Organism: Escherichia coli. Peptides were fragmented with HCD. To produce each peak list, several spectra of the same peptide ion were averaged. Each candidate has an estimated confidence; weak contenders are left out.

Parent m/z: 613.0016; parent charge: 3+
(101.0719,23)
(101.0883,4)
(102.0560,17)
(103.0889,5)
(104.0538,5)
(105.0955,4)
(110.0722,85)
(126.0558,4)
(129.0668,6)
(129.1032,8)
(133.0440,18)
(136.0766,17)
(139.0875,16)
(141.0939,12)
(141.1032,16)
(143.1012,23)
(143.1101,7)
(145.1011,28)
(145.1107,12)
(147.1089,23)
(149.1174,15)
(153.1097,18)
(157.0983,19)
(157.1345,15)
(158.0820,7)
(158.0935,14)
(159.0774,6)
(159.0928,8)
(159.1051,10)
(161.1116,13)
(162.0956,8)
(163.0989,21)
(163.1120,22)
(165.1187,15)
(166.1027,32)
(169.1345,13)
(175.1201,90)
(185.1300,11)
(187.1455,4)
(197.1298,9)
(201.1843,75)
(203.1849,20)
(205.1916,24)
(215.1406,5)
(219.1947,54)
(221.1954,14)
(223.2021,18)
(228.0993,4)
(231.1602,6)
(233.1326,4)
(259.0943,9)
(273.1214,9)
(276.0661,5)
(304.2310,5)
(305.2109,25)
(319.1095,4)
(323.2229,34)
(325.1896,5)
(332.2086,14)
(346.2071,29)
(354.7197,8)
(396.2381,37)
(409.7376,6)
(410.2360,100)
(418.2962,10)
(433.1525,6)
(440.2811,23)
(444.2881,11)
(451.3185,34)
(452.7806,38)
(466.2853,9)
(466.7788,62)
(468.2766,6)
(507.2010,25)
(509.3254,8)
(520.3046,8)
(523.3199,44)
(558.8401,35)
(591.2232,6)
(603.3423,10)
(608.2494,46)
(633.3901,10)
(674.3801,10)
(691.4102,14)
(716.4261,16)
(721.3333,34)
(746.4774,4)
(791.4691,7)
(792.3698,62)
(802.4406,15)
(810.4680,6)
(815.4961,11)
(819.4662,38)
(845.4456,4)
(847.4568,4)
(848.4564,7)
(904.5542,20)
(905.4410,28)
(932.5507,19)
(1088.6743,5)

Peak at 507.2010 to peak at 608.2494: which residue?
The spacing comes out at 101.0484. That corresponds to threonine (T), residue mass 101.0477.

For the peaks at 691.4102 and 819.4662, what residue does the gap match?
They sit 128.0560 apart, and that matches glutamine (Q) (residue mass 128.0586).

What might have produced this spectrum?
{"[iTRAQ8plex]-RTEQILALTGC[Carbamidomethyl]DR": "99%"}

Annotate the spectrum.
[(175.1201, "y1"), (507.2010, "y4"), (608.2494, "y5"), (721.3333, "y6"), (792.3698, "y7"), (231.1602, "b1²⁺"), (691.4102, "b3"), (346.2071, "b3²⁺"), (819.4662, "b4"), (410.2360, "b4²⁺"), (932.5507, "b5"), (466.7788, "b5²⁺"), (523.3199, "b6²⁺"), (558.8401, "b7²⁺"), (158.0935, "y1-NH3"), (273.1214, "y2-NH3"), (433.1525, "y3-NH3"), (591.2232, "y5-NH3"), (674.3801, "b3-NH3"), (802.4406, "b4-NH3"), (791.4691, "a4"), (904.5542, "a5"), (319.1095, "internal-TGC[Carbamidomethyl]"), (101.0719, "Imm-Q"), (102.0560, "Imm-E"), (133.0440, "Imm-C(cam)"), (305.2109, "cleaved tag")]

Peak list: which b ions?
b1, b3, b4, b5, b6 and b7.

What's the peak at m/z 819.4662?
What appears at m/z 819.4662 is b4, namely the first 4 residues (RTEQ), charge 1+.

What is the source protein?
Transaldolase A (talA, P0A867), residues 228 to 240.

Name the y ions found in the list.
y1, y4, y5, y6 and y7.